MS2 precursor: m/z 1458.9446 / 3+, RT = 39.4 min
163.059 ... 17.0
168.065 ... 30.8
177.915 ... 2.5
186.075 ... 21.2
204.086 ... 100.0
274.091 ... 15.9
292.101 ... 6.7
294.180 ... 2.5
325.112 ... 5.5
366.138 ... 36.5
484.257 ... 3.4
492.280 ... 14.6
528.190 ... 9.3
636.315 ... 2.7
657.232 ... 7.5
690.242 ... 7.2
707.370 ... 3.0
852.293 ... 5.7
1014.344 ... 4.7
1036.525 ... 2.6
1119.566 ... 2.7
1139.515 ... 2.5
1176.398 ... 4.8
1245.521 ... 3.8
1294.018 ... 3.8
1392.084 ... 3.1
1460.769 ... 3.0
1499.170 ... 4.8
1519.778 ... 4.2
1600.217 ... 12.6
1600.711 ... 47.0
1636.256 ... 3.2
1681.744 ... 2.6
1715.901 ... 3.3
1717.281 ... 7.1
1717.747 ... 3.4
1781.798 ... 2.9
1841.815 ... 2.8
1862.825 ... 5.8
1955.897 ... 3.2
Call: not identified

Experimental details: The digestion used trypsin. Frag. method: HCD.